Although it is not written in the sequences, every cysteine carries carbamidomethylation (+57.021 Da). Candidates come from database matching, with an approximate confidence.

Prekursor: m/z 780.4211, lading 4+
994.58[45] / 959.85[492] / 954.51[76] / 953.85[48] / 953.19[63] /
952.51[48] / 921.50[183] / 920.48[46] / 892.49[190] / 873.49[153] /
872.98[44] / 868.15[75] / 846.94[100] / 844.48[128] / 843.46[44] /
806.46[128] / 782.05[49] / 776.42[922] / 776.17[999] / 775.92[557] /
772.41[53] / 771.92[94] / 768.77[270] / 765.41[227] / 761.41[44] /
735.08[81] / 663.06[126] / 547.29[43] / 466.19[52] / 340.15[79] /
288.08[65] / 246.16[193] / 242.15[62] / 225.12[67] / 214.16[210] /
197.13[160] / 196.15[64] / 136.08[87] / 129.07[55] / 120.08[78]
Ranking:
* QIDSGSNLTTDLIVQRIITNRLEYEAR - very likely
Modifications: none
Mass error: +4.3 ppm
Explained intensity: 76%
Species: Homo sapiens
Observed mass: 3117.655 Da
Order taken from the database: Q1-I2, T10-D11, L12-E25, A26-R27
Annotated peaks: imm Y (136.08), a2 (214.16), b2-NH3 (225.12), b2 (242.15), y2 (246.16), b3-NH3 (340.15), y16(3+) (663.06), y18(3+) (735.08), y19(3+) (768.77), parent-H2O(4+) (775.92), parent-NH3(4+) (776.17), parent-NH3(4+) iso1 (776.42), y20(3+) (806.46), y21(3+) (844.48), y22(3+) (873.49), y23(3+) (892.49), y24(3+) (921.50), y25(3+) (959.85)

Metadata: The origin of the sample is Homo sapiens. Cleaved with trypsin. Method used for fragmentation: HCD.